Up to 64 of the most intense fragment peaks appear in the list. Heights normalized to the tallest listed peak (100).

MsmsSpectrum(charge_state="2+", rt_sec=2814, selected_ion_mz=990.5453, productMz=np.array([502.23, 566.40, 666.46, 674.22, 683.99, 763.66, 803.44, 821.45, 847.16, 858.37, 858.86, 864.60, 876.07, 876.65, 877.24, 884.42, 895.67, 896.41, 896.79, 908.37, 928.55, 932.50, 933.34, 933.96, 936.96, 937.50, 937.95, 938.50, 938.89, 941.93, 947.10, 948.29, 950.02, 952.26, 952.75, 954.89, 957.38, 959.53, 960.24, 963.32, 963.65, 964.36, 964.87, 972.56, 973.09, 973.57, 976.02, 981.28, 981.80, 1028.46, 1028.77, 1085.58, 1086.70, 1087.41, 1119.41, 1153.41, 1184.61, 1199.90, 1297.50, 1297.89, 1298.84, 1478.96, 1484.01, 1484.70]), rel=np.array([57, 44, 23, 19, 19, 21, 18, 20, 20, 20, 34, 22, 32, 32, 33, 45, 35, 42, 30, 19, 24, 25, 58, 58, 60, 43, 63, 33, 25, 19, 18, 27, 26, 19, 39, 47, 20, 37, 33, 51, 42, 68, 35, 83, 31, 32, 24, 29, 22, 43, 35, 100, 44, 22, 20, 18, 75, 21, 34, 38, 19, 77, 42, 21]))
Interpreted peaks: {"502.23": "y4", "803.44": "y7", "1028.46": "y9", "1085.58": "y10", "1184.61": "y11", "1297.89": "y12", "1484.01": "y14", "895.67": "b9", "952.75": "b10", "1478.96": "b15", "566.40": "b6-H2O", "666.46": "b7-NH3", "981.80": "p-H2O++", "1086.70": "y10 M+1", "1298.84": "y12 M+1"}
Candidates, best first:
#1 VINAVSVIVGPKEGDTPER: 99%
Modified residues: none
Calculated mass: 1979.0688 Da
Precursor error: +3.7 ppm
Backbone bonds with an ion: 7 of 18

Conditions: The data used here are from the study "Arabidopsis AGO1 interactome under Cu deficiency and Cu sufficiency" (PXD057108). The sample comes from Arabidopsis thaliana. Recorded for this sample: strain: Col-0; material: seedlings; time: 12 days growth; extract: Strep-Tactin affinity purification of TST-AGO1 complexes. Protein digestion was performed with trypsin. Acquisition details: instrument Orbitrap Fusion, fragmentation CID. The fragment scans are low resolution (about ±0.5 m/z).